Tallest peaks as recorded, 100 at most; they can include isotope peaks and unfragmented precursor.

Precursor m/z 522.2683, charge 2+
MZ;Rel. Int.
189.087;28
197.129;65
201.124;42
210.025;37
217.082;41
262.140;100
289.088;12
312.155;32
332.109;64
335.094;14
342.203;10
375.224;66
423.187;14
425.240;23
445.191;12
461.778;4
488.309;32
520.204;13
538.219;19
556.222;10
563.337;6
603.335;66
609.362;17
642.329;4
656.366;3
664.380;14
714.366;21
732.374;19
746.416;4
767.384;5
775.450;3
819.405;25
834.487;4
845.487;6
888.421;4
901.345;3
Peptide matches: {"[Gln->pyro-Glu]-QLSEDILDK": "99%"}
Calculated monoisotopic mass: 1042.5183 Da | Error: +3.6 ppm | Backbone bonds with an ion: 6 of 8 | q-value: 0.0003 | Protein match: Apolipoprotein B-100 (LOC106571178, A0A1S3M854) | Residues: 1195-1203 | Residues whose order the peaks leave open: Q1-L2, D8-K9
Identified fragments: y2 at 262.140; y3 at 375.224; y5 at 603.335; a2 at 197.129; internal SED at 332.109; internal LS at 201.124; internal SE at 217.082; y4 at 488.309; b3 at 312.155; internal SE-CO at 189.087; y7 at 819.405; y6-H2O at 714.366; b5-H2O at 538.219; y6 at 732.374; b4-H2O at 423.187; internal LSED at 445.191; internal DIL at 342.203; b5 at 556.222

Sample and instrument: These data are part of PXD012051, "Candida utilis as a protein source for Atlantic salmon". Sample: Salmo salar. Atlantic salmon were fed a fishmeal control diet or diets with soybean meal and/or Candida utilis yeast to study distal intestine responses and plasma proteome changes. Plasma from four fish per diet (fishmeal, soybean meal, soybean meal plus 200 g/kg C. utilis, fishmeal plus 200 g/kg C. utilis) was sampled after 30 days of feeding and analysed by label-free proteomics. Plasma diluted to 40 µg protein, in-solution trypsin digestion, ZipTip C18 cleanup; nanoLC on 50 cm Acclaim PepMap C18 coupled to Q Exactive, DDA top-10 HCD, label-free MS1 quantification with MaxQuant. Conditions of this sample: material: blood plasma. The sample was digested using trypsin. Mass spectrometer used: Q Exactive.